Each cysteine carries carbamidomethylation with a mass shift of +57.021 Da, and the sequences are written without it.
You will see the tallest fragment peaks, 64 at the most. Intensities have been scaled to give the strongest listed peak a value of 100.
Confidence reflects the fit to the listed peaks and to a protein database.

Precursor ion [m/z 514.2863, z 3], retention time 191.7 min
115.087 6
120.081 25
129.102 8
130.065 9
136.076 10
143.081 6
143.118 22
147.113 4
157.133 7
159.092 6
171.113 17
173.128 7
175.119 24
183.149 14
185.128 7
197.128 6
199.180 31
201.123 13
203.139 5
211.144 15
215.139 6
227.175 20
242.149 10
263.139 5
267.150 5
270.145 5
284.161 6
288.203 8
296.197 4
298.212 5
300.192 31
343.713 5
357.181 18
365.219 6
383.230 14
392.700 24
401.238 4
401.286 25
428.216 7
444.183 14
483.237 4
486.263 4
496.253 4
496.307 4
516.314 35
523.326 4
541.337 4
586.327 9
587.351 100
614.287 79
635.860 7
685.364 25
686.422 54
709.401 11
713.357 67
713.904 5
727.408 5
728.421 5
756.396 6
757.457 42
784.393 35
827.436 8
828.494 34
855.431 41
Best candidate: RDGDLGVAAVADLLR
Match confidence: 0.99
PTMs: none; Elemental formula: C65H113N21O22; Calculated mass: 1539.8369 Da; Bonds covered: 10 of 14; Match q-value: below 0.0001; Precursor neutral mass: 1539.837 Da; Residues whose order the peaks leave open: R1-D4, L5-G6
Ion assignments: 115.087 -> AA-CO internal; 143.081 -> AA internal; 143.118 -> LG-CO internal; 171.113 -> LG internal; 175.119 -> y1; 199.180 -> LL-CO internal; 227.175 -> LL internal; 242.149 -> VAA internal; 288.203 -> y2; 343.713 -> y6++; 357.181 -> b7++; 392.700 -> b8++; 401.286 -> y3; 428.216 -> b9++; 444.183 -> b4; 516.314 -> y4; 587.351 -> y5; 614.287 -> b6; 685.364 -> a7; 686.422 -> y6; 713.357 -> b7; 756.396 -> a8; 757.457 -> y7; 784.393 -> b8; 827.436 -> a9; 828.494 -> y8; 855.431 -> b9

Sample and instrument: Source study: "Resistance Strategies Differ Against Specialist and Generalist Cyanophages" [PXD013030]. Recorded for this sample: organism: Synechococcus; treatment: cyanophage infection. The enzyme used for digestion was trypsin. The spectra come from Q Exactive, and fragmentation was by HCD.